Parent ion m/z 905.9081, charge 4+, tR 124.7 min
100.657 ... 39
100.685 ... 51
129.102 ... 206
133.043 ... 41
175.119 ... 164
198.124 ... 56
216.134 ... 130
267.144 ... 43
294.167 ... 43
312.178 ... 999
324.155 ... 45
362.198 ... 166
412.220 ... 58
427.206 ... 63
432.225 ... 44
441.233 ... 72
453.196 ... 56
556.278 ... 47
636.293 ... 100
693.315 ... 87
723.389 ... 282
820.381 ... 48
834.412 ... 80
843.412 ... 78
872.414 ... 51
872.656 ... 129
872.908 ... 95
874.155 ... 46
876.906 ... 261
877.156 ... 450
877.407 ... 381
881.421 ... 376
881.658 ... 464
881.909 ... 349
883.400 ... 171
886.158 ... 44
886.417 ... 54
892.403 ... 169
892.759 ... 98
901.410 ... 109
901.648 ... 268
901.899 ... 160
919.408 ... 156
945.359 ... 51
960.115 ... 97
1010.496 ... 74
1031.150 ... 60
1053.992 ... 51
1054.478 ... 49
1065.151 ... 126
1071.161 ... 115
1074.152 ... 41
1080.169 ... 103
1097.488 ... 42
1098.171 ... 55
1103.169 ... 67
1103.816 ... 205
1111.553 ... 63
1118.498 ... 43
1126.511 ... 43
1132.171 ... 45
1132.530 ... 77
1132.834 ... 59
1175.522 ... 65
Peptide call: KSS(ph)FNVSDVARPEAAGSPPEEGGC(cam)TEGTPAKDHR, uncertain / KSSFNVS(ph)DVARPEAAGSPPEEGGC(cam)TEGTPAKDHR, outside chance / KS(ph)SFNVSDVARPEAAGSPPEEGGC(cam)TEGTPAKDHR, outside chance
Taxon: Homo sapiens
Fragment matches (best match):
100.657 ... 39 [?]
100.685 ... 51 [?]
129.102 ... 206 [?]
133.043 ... 41 [imm C(cam)]
175.119 ... 164 [y1]
198.124 ... 56 [b2-H2O]
216.134 ... 130 [b2]
267.144 ... 43 [?]
294.167 ... 43 [y2-H2O]
312.178 ... 999 [y2]
324.155 ... 45 [internal-PPE]
362.198 ... 166 [y6 2+]
412.220 ... 58 [internal-PAKD]
427.206 ... 63 [y3]
432.225 ... 44 [b4-H3PO4]
441.233 ... 72 [y8 2+]
453.196 ... 56 [internal-PPEE]
556.278 ... 47 [y10 2+]
636.293 ... 100 [b11 2+]
693.315 ... 87 [y13 2+]
723.389 ... 282 [y6]
820.381 ... 48 [b15 2+]
834.412 ... 80 [?]
843.412 ... 78 [b17-H3PO4 2+]
872.414 ... 51 [?]
872.656 ... 129 [?]
872.908 ... 95 [?]
874.155 ... 46 [?]
876.906 ... 261 [?]
877.156 ... 450 [?]
877.407 ... 381 [?]
881.421 ... 376 [precursor-H3PO4 4+]
881.658 ... 464 [?]
881.909 ... 349 [?]
883.400 ... 171 [b17-H2O 2+]
886.158 ... 44 [?]
886.417 ... 54 [?]
892.403 ... 169 [b17 2+]
892.759 ... 98 [y26 3+]
901.410 ... 109 [precursor-H2O 4+]
901.648 ... 268 [precursor-NH3 4+]
901.899 ... 160 [precursor-NH3 4+ 13C]
919.408 ... 156 [y17 2+]
945.359 ... 51 [?]
960.115 ... 97 [?]
1010.496 ... 74 [y9]
1031.150 ... 60 [y30 3+]
1053.992 ... 51 [?]
1054.478 ... 49 [?]
1065.151 ... 126 [?]
1071.161 ... 115 [?]
1074.152 ... 41 [?]
1080.169 ... 103 [y31 3+]
1097.488 ... 42 [?]
1098.171 ... 55 [?]
1103.169 ... 67 [?]
1103.816 ... 205 [b32 3+]
1111.553 ... 63 [y10]
1118.498 ... 43 [b21 2+]
1126.511 ... 43 [?]
1132.171 ... 45 [?]
1132.530 ... 77 [?]
1132.834 ... 59 [?]
1175.522 ... 65 [b23 2+]

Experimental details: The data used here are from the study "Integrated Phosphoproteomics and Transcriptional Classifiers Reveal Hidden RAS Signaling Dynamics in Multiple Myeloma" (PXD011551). In terms of species, the sample is from Homo sapiens. Protein digestion was performed with trypsin. MS instrument: Q Exactive Plus | fragmentation: HCD.